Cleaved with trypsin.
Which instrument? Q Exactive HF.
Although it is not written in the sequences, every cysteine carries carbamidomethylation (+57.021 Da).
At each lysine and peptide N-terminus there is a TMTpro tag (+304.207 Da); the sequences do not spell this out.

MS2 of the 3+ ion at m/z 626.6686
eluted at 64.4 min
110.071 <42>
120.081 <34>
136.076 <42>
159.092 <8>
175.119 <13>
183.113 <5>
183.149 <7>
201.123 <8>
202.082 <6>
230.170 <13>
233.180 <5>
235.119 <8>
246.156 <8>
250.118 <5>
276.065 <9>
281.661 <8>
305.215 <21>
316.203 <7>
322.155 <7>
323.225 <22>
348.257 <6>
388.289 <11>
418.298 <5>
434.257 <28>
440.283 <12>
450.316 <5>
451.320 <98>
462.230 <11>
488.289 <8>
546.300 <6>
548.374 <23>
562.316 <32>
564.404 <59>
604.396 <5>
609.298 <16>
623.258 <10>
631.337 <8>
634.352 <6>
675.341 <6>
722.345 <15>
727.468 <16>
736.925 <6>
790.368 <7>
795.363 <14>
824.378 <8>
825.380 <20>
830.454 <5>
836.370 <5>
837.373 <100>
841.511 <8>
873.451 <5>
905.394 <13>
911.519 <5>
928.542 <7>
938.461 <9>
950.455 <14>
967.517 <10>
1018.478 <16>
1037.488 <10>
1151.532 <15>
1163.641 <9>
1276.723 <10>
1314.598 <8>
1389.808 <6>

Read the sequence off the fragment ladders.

The neutral mass is 1876.984 Da for the 3+ precursor at m/z 626.6686.

The y series goes from the C-terminus, and its starting value is water plus a proton (19.018):
y1 451.320: +432.302 = K(+304.21)
y2 564.404: +113.084 = L/I
y3 727.468: +163.064 = Y
y4 841.511: +114.043 = N
y5 928.542: +87.031 = S
Taking the last y ion from MH+ leaves 949.45 = a gap, left open

b ladder from the N-terminus, baseline proton = 1.007:
b1 434.257: +433.250 = E with the terminal +304.21
b2 562.316: +128.059 = Q
b3 722.345: +160.029 = C(+57.02)
b4 837.373: +115.028 = D
b5 950.455: +113.082 = L/I
b6 1037.488: +87.033 = S
b7 1151.532: +114.044 = N
b8 1314.598: +163.066 = Y
Last b -> MH+ - H2O (whole peptide): 545.38 = perhaps K(+304.21) + L/I (order unknown)

The spectrum is assigned to EQCDLSNYLK, calculated mass 1876.985 Da. Caveat: nothing in these steps tells L from I.

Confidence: very high
Peak labels: Imm-Y at 136.076; internal LS-H2O at 183.113; internal LS at 201.123; internal SN at 202.082; internal CD at 276.065; intact tag at 305.215; b1 at 434.257; y1 at 451.320; b2 at 562.316; y2 at 564.404; b3 at 722.345; y3 at 727.468; b4 at 837.373; y4 at 841.511; y5-NH3 at 911.519; y5 at 928.542; b5 at 950.455; b6 at 1037.488; b7 at 1151.532; b8 at 1314.598